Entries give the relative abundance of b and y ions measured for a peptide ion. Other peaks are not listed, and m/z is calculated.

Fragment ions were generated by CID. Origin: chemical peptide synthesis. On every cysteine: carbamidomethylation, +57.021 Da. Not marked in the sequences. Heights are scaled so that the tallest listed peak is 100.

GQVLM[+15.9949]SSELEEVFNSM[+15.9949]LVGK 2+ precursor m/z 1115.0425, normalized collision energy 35
398.240 4 b4
416.287 6 y4
545.275 9 b5
563.322 7 y5
570.292 5 y10^2
632.307 4 b6
650.354 18 y6
691.355 4 y12^2
719.339 4 b7
764.397 38 y7
799.393 4 y14^2
848.382 11 b8
911.466 100 y8
916.426 10 y16^2
961.466 18 b9
972.968 25 y17^2
1010.534 48 y9
1022.503 26 y18^2
1086.532 17 y19^2
1090.509 26 b10
1139.577 46 y10
1219.551 27 b11
1268.619 52 y11
1318.620 47 b12
1381.703 36 y12
1465.688 25 b13
1510.746 15 y13
1579.731 12 b14
1597.778 14 y14
1666.763 9 b15
1684.810 24 y15
1813.798 5 b16
1831.845 13 y16
1926.882 9 b17
1944.929 3 y17

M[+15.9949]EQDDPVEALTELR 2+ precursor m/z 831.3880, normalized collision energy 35
277.085 5 b2
288.203 14 y2
405.144 11 b3
416.232 1 y7^2
417.246 11 y3
514.293 2 y9^2
518.293 44 y4
520.171 13 b4
629.320 1 y11^2
631.377 31 y5
635.198 49 b5
693.349 3 y12^2
702.414 43 y6
732.250 2 b6
757.870 2 y13^2
831.319 1 b7
831.457 1 y7
930.525 5 y8
960.362 17 b8
1027.578 100 y9
1031.399 15 b9
1142.605 24 y10
1144.483 26 b10
1245.530 7 b11
1257.632 23 y11
1374.573 7 b12
1385.691 12 y12
1487.657 7 b13
1514.733 1 y13

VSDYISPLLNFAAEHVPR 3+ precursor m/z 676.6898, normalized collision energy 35
254.653 1 y4^2
272.172 1 y2
302.135 5 b3
354.693 1 y6^2
371.240 1 y3
390.212 1 y7^2
463.746 1 y8^2
465.198 6 b4
508.299 1 y4
520.767 1 y9^2
577.309 3 y10^2
578.282 15 b5
633.851 2 y11^2
637.342 2 y5
665.314 6 b6
682.378 3 y12^2
708.379 2 y6
725.894 100 y13^2
762.367 1 b7
779.416 2 y7
782.436 55 y14^2
829.415 1 b15^2
863.967 20 y15^2
875.451 1 b8
921.481 65 y16^2
926.484 1 y8
927.475 1 b17^2
964.997 18 y17^2
988.535 1 b9
1040.527 1 y9
1102.578 1 b10
1153.611 1 y10
1249.646 1 b11
1320.683 1 b12
1363.748 1 y12
1450.780 1 y13

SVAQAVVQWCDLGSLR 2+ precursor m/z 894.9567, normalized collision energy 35
258.145 1 b3
288.203 3 y2
375.235 13 y3
386.203 3 b4
432.257 27 y4
457.241 9 b5
545.341 14 y5
556.309 19 b6
617.306 2 y10^2
655.377 21 b7
660.367 26 y6
666.840 1 y11^2
702.359 11 y12^2
766.388 21 y13^2
783.436 22 b8
801.906 29 y14^2
820.398 58 y7
851.441 3 y15^2
969.515 29 b9
1006.477 91 y8
1129.546 14 b10
1134.536 98 y9
1233.604 100 y10
1244.573 8 b11
1332.673 30 y11
1357.657 20 b12
1403.710 14 y12
1414.678 16 b13
1501.710 4 b14
1531.769 1 y13
1602.806 1 y14
1614.794 9 b15